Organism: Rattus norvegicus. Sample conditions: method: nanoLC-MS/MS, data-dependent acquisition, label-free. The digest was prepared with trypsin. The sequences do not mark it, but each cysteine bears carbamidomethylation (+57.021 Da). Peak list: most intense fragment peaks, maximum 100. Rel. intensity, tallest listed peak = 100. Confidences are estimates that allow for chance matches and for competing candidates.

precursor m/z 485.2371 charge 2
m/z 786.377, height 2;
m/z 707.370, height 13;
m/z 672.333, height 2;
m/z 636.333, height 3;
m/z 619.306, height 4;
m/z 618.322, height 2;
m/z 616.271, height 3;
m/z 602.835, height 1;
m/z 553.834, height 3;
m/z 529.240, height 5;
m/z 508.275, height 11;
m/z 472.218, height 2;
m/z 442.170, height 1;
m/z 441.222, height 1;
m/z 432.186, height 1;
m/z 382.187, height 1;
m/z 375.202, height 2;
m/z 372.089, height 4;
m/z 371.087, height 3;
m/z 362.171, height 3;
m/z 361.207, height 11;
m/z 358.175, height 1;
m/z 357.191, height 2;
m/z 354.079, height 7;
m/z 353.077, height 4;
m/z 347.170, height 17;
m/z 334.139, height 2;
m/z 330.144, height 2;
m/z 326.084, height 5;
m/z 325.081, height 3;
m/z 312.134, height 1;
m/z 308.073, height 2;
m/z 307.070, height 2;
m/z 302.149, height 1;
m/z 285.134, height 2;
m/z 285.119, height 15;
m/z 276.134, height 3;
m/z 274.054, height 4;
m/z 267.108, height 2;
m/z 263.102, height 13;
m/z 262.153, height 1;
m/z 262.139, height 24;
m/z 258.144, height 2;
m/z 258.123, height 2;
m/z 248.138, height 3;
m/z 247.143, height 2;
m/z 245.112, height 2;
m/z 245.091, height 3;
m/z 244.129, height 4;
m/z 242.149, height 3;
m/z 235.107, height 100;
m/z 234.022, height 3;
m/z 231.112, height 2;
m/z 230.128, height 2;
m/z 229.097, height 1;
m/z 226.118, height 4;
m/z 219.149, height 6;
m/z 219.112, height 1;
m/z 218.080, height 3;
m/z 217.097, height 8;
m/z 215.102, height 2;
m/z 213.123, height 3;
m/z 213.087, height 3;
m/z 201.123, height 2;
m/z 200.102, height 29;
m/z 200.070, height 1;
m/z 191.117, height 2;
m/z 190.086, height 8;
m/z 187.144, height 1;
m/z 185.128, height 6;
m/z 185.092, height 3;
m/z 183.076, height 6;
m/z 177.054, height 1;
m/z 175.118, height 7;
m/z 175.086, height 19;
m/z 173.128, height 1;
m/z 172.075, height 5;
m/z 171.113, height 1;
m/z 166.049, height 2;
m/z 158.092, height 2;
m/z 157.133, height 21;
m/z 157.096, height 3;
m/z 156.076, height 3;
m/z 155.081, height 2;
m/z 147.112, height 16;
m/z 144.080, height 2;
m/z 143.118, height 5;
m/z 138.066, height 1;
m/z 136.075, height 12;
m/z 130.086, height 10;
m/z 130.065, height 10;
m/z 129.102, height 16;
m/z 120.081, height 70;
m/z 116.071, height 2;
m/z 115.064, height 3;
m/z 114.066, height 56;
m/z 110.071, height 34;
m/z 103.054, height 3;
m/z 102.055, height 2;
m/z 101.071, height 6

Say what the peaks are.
[(101.071, "imm Q"), (120.081, "imm F"), (129.102, "y1-H2O"), (130.086, "y1-NH3"), (147.112, "y1"), (235.107, "a2"), (244.129, "y2-H2O"), (245.091, "b2-H2O"), (245.112, "y2-NH3"), (262.139, "y2"), (263.102, "b2"), (334.139, "b3"), (347.170, "FAQ internal"), (361.207, "y3"), (362.171, "FVD internal"), (375.202, "QFV internal"), (508.275, "y4"), (618.322, "y5-H2O"), (619.306, "y5-NH3"), (636.333, "y5"), (707.370, "y6")]

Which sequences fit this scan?
DFAQFVDK - 99%

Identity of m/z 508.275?
The identity of the m/z 508.275 peak is y4: the last 4 residues (FVDK), charge 1+.

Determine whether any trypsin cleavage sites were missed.
There are none.

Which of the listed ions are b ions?
b2 and b3.

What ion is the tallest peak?
m/z 235.107: a2, the first 2 residues (DF), charge 1+, minus CO.